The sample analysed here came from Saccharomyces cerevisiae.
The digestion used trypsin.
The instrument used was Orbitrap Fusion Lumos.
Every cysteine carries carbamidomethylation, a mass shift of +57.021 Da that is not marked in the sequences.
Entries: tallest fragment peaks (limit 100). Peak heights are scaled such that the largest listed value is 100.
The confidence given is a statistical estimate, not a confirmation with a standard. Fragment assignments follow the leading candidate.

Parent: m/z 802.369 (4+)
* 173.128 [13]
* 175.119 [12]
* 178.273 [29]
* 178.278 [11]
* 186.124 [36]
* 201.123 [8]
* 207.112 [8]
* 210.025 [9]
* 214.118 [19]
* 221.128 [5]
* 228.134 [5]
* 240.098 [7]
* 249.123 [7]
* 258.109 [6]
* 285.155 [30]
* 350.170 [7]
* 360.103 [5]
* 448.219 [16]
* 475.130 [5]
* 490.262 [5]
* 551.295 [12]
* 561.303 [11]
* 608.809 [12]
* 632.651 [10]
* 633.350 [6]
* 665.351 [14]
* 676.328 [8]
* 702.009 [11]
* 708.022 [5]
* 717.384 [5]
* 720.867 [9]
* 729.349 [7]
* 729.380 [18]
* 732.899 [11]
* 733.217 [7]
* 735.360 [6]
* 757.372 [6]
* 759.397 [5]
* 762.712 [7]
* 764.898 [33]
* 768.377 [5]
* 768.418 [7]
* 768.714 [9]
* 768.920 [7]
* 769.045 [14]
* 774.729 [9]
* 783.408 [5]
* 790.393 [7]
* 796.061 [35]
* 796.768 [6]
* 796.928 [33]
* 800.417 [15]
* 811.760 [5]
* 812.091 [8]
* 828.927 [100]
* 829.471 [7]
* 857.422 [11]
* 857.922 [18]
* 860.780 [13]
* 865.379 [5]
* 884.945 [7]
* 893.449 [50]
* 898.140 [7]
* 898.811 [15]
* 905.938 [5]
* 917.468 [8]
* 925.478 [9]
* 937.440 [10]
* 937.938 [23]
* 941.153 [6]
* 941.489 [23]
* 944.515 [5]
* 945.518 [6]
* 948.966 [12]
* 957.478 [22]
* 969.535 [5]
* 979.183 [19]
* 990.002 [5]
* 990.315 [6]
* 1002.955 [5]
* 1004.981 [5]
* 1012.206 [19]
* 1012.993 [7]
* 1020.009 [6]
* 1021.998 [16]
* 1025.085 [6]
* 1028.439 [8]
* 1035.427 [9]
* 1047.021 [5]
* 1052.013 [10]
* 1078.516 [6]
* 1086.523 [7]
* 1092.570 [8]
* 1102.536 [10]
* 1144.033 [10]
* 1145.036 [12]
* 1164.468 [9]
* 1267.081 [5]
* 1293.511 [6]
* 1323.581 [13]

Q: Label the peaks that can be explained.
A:
175.12 → y1 +R
551.30 → y9²⁺
608.81 → y10²⁺ +D
665.35 → y11²⁺ +L
729.38 → y12²⁺ +Q
764.90 → y13²⁺ +A
800.42 → y14²⁺ +A
828.93 → y15²⁺ +G
893.45 → y16²⁺ +E
957.48 → y17²⁺ +Q
1022.00 → y18²⁺ +E
1086.52 → y19²⁺ +E
1144.03 → y20²⁺ +D
1323.58 → y23²⁺ +DDE
214.12 → b2 +NV
285.16 → b3 +A
448.22 → b4 +Y
561.30 → b5 +I
676.33 → b6 +D
1035.43 → b9 +DED
1164.47 → b10 +E
1293.51 → b11 +E
633.35 → y11-CH4SO²⁺
720.87 → y12-NH3²⁺
732.90 → y13-CH4SO²⁺
768.42 → y14-CH4SO²⁺
796.93 → y15-CH4SO²⁺
925.48 → y17-CH4SO²⁺
948.97 → y17-NH3²⁺
990.00 → y18-CH4SO²⁺
1012.99 → y18-H2O²⁺
186.12 → a2
228.13 → VQ internal
240.10 → EQ-H2O internal
258.11 → EQ internal
360.10 → DDE internal
475.13 → DDED internal
768.92 → y14-CH4SO²⁺ 13C

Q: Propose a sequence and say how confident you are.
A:
  NVAYIDDEDEEQEGAAQLDEM(ox)GLPVQRR (confidence 99%)